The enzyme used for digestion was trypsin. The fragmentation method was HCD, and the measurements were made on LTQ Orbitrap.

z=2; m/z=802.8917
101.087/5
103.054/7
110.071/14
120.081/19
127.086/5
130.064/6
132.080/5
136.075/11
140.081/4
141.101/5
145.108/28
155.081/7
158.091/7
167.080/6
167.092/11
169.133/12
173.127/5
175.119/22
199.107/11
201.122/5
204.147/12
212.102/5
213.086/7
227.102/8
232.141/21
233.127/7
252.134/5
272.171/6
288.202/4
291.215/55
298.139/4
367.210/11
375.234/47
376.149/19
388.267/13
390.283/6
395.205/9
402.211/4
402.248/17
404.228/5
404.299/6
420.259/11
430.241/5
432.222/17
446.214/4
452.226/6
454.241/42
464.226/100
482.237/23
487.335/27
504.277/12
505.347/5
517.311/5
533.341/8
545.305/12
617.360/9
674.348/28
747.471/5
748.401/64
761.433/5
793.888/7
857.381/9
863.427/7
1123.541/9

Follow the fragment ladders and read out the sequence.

The neutral mass calculated from the precursor m/z 802.8917 and charge 2+ is 1603.769 Da.

The y-ion series, read from the C-terminus, with a start of 19.018 (water plus a proton):
y1 175.119: +156.101 = R
y2 288.202: +113.083 = L/I
y3 375.234: +87.032 = S
y4 504.277: +129.043 = E
y5 617.360: +113.083 = L/I
y6 748.401: +131.041 = M
y7 863.427: +115.026 = D
y9 1123.541: +260.114 = tentatively L/I + M(+15.99), or P + Y, order unknown
Going from the last y ion to the whole peptide (MH+): 481.24 = an unread stretch

b ions read from the N-terminal end; the starting point is a proton (1.007):
b1 232.141: +231.134 = S with the terminal +144.10
b2 395.205: +163.064 = Y
b3 482.237: +87.032 = S
b? 857.381: +375.144 = an unread stretch

Partial sequence: [iTRAQ4plex]-SYS<gap 260.114>DMLESLR. L stands for leucine or isoleucine, which have the same mass.

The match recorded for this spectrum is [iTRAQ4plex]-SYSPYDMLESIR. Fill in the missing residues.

260.114 Da is PY, whose residues add up to 260.116.
The whole peptide comes to 1603.767 Da, against 1603.769 measured.

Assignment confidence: 0.99
Identified fragments:
m/z 136.075: Imm-Y
m/z 145.108: tag ion
m/z 158.091: y1-NH3
m/z 173.127: int SI-CO
m/z 175.119: y1
m/z 201.122: int SI
m/z 204.147: a1
m/z 232.141: b1
m/z 288.202: y2
m/z 367.210: a2
m/z 375.234: y3
m/z 376.149: int PYD
m/z 395.205: b2
m/z 432.222: y7 2+
m/z 454.241: a3
m/z 464.226: b3-H2O
m/z 482.237: b3
m/z 504.277: y4
m/z 617.360: y5
m/z 748.401: y6
m/z 793.888: p-H2O 2+
m/z 857.381: b6
m/z 863.427: y7
m/z 1123.541: y9